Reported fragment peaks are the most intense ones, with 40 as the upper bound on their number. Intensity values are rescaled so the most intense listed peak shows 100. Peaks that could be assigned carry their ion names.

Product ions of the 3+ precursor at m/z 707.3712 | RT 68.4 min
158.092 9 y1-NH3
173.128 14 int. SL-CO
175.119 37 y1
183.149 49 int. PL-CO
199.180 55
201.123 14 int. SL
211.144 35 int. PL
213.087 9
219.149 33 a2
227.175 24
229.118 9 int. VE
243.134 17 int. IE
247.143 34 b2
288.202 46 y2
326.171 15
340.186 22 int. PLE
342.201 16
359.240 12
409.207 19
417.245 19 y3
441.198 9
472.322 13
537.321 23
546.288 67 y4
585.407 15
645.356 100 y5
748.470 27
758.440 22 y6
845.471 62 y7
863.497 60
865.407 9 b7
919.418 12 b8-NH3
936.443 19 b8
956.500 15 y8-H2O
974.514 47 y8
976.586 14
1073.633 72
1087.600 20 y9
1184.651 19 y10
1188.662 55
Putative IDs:
- VFIENFDAPLESLVEELR [99%]
PTMs: none
Mass error: +3.8 ppm
Explained intensity: 62%
Bond coverage: 12 of 17
From protein: H+transporting two-sector ATPase C (AC39) subunit (Cthe_2265, A3DHN8)
Location: 234-251
Species: Acetivibrio thermocellus
Residues the ladder does not order: V1-F2, I3-D7
Probably co-isolated: ILDPIDYILALR, charge 2, m/z 707.92; its peaks: b2 227.175, b3 342.201, y3 359.240, y4 472.322, y5 585.407, y6 748.470, y7 863.497, y8 976.586, y9 1073.633, y10 1188.662

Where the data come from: Sample details: organism: SEM1b microbial consortium (Ruminiclostridium thermocellum, Coprothermobacter proteolyticus, Methanothermobacter thermautotrophicus and others); material: cells from culture; medium: spruce cellulose medium; time: 13 h. The digestion used trypsin. The mass spectrometer used was Q Exactive, with HCD as the fragmentation method.